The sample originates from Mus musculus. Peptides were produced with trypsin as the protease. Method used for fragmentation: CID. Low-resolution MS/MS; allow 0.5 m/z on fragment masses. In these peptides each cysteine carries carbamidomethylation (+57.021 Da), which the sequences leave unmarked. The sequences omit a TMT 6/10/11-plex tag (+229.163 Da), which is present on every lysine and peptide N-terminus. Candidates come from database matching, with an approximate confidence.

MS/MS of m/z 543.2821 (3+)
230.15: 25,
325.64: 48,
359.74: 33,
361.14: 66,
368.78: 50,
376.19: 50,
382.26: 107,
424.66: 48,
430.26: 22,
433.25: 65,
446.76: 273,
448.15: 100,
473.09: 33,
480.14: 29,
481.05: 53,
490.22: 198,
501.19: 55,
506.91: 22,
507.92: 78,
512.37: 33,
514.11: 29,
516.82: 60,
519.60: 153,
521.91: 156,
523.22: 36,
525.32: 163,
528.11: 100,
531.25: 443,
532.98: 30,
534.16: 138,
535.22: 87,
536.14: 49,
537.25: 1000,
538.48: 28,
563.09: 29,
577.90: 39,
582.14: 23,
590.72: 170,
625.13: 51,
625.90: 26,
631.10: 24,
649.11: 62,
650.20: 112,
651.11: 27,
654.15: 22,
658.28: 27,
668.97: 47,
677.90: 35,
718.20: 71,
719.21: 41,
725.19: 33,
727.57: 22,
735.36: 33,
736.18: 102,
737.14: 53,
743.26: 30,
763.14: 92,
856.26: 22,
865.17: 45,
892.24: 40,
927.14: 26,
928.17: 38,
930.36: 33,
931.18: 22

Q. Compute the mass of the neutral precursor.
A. Take the m/z, subtract 1.00728, multiply what remains by 3, and you get 1626.824 Da.

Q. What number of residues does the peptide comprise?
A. 12 amino acid residues.

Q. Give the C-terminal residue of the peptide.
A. The residue is arginine (R).

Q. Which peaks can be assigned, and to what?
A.
y3 361.14
y4 448.15
y6 649.11
y7 736.18
y8 865.17
y8(2+) 433.25
b3 650.20
b4 763.14
b4(2+) 382.26
b5 892.24
b5(2+) 446.76
b8(2+) 590.72
b6(2+) or y9(2+) 490.22
b3 13C 651.11
y7 13C 737.14

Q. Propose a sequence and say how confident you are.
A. {"CFLLESNSSSVR": "99%"}